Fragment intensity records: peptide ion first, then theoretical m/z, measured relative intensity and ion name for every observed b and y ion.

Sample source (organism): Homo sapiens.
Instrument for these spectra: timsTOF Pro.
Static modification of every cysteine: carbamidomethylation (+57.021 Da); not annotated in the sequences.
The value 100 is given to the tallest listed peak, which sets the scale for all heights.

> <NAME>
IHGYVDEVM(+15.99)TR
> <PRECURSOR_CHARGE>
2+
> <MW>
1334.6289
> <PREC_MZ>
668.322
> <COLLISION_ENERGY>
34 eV
1085.493 : 100.0 = y9
865.408 : 99.1 = y7
251.150 : 68.8 = b2
766.340 : 68.8 = y6
522.270 : 67.9 = y4
814.373 : 67.9 = b7
651.313 : 60.7 = y5
308.172 : 57.1 = b3
471.235 : 46.4 = b4
1028.472 : 26.8 = y8
570.303 : 21.4 = b5
//

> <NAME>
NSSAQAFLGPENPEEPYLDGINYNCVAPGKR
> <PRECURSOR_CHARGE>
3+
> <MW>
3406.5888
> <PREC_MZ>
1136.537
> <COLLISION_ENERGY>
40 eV
1295.106 : 100.0 = y23++
1178.573 : 72.8 = y10
819.400 : 59.9 = b8
360.151 : 57.1 = b4
559.247 : 53.8 = b6
674.843 : 52.4 = y12++
787.424 : 43.5 = y7
451.237 : 40.8 = y8++
532.769 : 36.7 = y9++
1351.648 : 35.4 = y24++
1425.182 : 34.7 = y25++
1524.730 : 34.7 = y27++
876.421 : 34.0 = b9
646.332 : 33.3 = y11++
706.315 : 32.6 = b7
901.467 : 32.0 = y8
528.325 : 30.6 = y5
1218.068 : 29.2 = y21++
918.957 : 26.5 = y16++
488.210 : 25.9 = b5
1096.526 : 23.8 = y19++
1571.697 : 23.8 = b15
457.288 : 21.1 = y4
1460.700 : 15.6 = y26++
1153.547 : 8.2 = y20++
589.790 : 7.5 = y10++
1102.516 : 7.5 = b11
1266.595 : 7.5 = y22++
1216.559 : 6.8 = b12
//

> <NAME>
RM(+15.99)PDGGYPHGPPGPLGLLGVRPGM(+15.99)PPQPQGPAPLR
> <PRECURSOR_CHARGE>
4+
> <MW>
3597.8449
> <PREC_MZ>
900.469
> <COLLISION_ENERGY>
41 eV
514.224 : 100.0 = b9++
885.975 : 64.5 = y17++
542.735 : 63.1 = b10++
1161.149 : 59.7 = y23++
630.266 : 48.3 = b6
579.325 : 47.0 = y11++
1258.202 : 47.0 = y25++
1286.713 : 46.3 = y26++
1209.676 : 45.0 = y24++
573.245 : 40.3 = b5
516.224 : 38.9 = b4
668.299 : 37.6 = b13++
793.330 : 37.6 = b7
993.007 : 37.6 = b20++
1355.242 : 35.6 = y27++
591.261 : 34.9 = b11++
1132.638 : 21.5 = y22++
1027.441 : 18.1 = b9
1084.463 : 14.8 = b10
//

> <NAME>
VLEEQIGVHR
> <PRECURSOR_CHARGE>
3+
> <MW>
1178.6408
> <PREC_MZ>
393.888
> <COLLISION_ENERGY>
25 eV
468.268 : 100.0 = y4
581.352 : 54.2 = y5
411.246 : 34.8 = y3
419.730 : 28.3 = y7++
312.178 : 17.6 = y2
355.209 : 16.6 = y6++
709.410 : 16.2 = y6
484.251 : 14.1 = y8++
838.453 : 11.7 = y7
967.496 : 10.7 = y8
342.202 : 8.3 = b3
540.793 : 4.5 = y9++
//

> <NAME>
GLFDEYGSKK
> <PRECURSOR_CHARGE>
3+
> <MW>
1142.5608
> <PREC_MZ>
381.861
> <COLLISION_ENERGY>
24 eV
362.240 : 100.0 = y3
291.666 : 95.2 = y5++
419.261 : 91.3 = y4
582.325 : 68.9 = y5
826.394 : 68.9 = y7
487.235 : 68.0 = y8++
711.367 : 44.7 = y6
275.208 : 20.4 = y2
//

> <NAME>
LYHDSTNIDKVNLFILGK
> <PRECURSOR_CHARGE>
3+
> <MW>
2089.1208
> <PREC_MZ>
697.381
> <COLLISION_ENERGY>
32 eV
317.218 : 100.0 = y3
414.214 : 96.9 = b3
516.334 : 96.9 = y9++
643.822 : 93.9 = b11++
907.494 : 88.8 = y16++
430.302 : 83.7 = y4
594.288 : 83.7 = b10++
830.920 : 77.5 = b14++
838.965 : 77.5 = y15++
529.241 : 72.5 = b4
687.411 : 72.5 = y12++
887.462 : 72.5 = b15++
757.386 : 71.4 = b13++
416.185 : 70.4 = b7++
530.241 : 68.4 = b9++
781.451 : 64.3 = y14++
690.455 : 62.3 = y6
903.566 : 62.3 = y8
989.026 : 62.3 = y17++
831.363 : 61.2 = b7
804.498 : 59.2 = y7
573.848 : 58.2 = y10++
452.287 : 56.1 = y8++
277.155 : 55.1 = b2
359.164 : 50.0 = b6++
1146.688 : 50.0 = y10
717.320 : 45.9 = b6
1187.569 : 45.9 = b10
630.390 : 42.8 = y11++
737.935 : 40.8 = y13++
577.371 : 37.7 = y5
616.273 : 37.7 = b5
1660.833 : 35.7 = b14
1031.661 : 29.6 = y9
944.447 : 28.6 = b8
1561.895 : 25.5 = y14
1286.638 : 23.5 = b11
1059.474 : 21.4 = b9
700.844 : 11.2 = b12++
1474.863 : 11.2 = y13
972.515 : 10.2 = b17++
//

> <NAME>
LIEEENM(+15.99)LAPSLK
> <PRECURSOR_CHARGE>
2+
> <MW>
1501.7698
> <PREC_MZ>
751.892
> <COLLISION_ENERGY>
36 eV
444.282 : 100.0 = y4
356.218 : 81.5 = b3
515.319 : 58.6 = y5
628.403 : 42.6 = y6
347.229 : 41.8 = y3
728.346 : 30.5 = b6
889.481 : 27.3 = y8
775.438 : 22.1 = y7
614.303 : 21.7 = b5
1147.566 : 21.7 = y10
485.261 : 21.3 = b4
227.175 : 20.1 = b2
1276.609 : 20.1 = y11
260.197 : 18.5 = y2
1059.503 : 18.5 = b9
1389.693 : 16.1 = y12
875.382 : 10.4 = b7
1018.524 : 9.6 = y9
988.466 : 5.2 = b8
//

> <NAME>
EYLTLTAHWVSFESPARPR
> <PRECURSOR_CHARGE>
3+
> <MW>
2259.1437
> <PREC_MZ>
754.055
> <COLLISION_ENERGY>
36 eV
666.346 : 100.0 = y11++
1066.058 : 68.2 = y18++
927.984 : 64.4 = y16++
406.197 : 63.6 = b3
820.918 : 63.6 = y14++
984.526 : 62.9 = y17++
877.460 : 57.6 = y15++
734.876 : 54.5 = y12++
573.307 : 53.8 = y10++
1046.538 : 53.8 = y9
298.685 : 47.0 = y5++
293.113 : 45.5 = b2
1331.686 : 43.2 = y11
959.506 : 40.9 = y8
596.363 : 40.2 = y5
620.329 : 40.2 = b5
342.201 : 39.4 = y6++
721.377 : 34.8 = b6
1145.606 : 34.8 = y10
272.172 : 34.1 = y2
929.473 : 33.3 = b8
812.437 : 31.8 = y7
789.385 : 29.5 = b13++
1115.552 : 24.2 = b9
770.394 : 23.5 = y13++
651.330 : 22.7 = b11++
480.257 : 9.9 = y8++
507.245 : 9.1 = b4
683.395 : 9.1 = y6
//